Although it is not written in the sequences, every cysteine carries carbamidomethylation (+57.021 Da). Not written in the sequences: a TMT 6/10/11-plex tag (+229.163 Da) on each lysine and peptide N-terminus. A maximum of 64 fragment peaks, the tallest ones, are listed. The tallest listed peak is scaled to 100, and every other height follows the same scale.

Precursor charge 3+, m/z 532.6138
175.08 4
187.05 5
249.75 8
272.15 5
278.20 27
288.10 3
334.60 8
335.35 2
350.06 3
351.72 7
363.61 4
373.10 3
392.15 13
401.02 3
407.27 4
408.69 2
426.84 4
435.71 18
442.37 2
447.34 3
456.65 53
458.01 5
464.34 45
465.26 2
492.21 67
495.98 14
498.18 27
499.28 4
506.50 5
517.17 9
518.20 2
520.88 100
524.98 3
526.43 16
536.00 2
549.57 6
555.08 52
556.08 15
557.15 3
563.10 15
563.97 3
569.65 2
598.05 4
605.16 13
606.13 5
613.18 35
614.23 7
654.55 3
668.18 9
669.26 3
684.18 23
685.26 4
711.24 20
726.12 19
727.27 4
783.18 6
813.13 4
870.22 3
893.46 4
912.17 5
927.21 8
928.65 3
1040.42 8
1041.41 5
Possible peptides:
- DFAYGEADPLIR 0.99
Modified residues: only the fixed ones | Share of listed intensity explained: 48% | From protein: Tubulin--tyrosine ligase-like protein 12 (Ttll12, Q3UDE2) | Position in protein: 236-247 | Measured neutral mass: 1594.820 Da | Order not fixed by the main ion series: D1-A3, P9-L10
Fragment matches: 175.08 is y_1; 288.10 is y_2; 392.15 is b_5++; 407.27 is y_7++; 435.71 is y_8++; 456.65 is b_6++; 492.21 is b_7++; 498.18 is y_4; 499.28 is y_4 iso1; 517.17 is y_9++; 526.43 is p-H2O+++; 549.57 is b_8++; 563.10 is b_3; 563.97 is b_3 iso1; 613.18 is y_5; 614.23 is y_5 iso1; 684.18 is y_6; 685.26 is y_6 iso1; 711.24 is b_11++; 726.12 is b_4; 727.27 is b_4 iso1; 783.18 is b_5; 870.22 is y_8; 912.17 is b_6

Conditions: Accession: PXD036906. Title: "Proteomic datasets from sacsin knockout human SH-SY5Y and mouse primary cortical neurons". The sample under study is from Mus musculus. The peptides come from proteins digested with trypsin. Peptides were fragmented with CID. Fragment masses are of low resolution, good to about 0.5 m/z.